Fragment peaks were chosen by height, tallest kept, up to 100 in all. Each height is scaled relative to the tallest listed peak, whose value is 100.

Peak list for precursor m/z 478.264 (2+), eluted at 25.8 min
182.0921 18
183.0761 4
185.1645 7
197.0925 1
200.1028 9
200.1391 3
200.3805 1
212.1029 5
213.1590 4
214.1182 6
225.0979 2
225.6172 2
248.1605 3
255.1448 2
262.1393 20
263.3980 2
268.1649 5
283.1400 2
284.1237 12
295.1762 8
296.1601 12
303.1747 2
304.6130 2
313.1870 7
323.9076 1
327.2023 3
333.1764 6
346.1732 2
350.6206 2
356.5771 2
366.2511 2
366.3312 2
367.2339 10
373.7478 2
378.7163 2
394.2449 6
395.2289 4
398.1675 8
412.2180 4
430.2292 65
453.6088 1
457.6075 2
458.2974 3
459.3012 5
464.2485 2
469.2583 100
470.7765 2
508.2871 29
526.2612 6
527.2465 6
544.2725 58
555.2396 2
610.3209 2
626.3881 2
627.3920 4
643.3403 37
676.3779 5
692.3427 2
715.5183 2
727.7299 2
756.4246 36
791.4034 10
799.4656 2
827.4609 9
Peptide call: QALVNPADK (prob. 99%)
Molecular formula: C41H70N12O14
Cleavages seen: 7 of 8
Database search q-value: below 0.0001
From protein: NADH-ubiquinone oxidoreductase 30.4 kDa subunit-like protein (CTHT_0043400, G0S8U1)
Stretches of unproven order: D8-K9
Marked peaks: b2-H2O 182.09, b2-NH3 183.08, internal LV-CO 185.16, b2 200.10, internal NP 212.10, internal LV 213.16, internal VN 214.12, y2 262.14, internal NPA 283.14, internal PAD 284.12, b3-H2O 295.18, b3-NH3 296.16, b3 313.19, internal LVN 327.20, y3 333.18, y7^2 378.72, b4-H2O 394.24, b4-NH3 395.23, internal NPAD 398.17, y4-H2O 412.22, y4 430.23, precursor-H2O^2 469.26, b5-H2O 508.29, y5-H2O 526.26, y5-NH3 527.25, y5 544.27, y6 643.34, b7-H2O 676.38, y7 756.42, b8-H2O 791.40, y8 827.46

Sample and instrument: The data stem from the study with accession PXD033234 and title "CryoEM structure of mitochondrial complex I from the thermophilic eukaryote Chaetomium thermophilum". Sample species: Thermochaetoides thermophila. Conditions of this sample: material: purified mitochondrial complex I. The digesting enzyme was trypsin. Acquisition details: instrument Orbitrap Fusion Lumos, fragmentation HCD.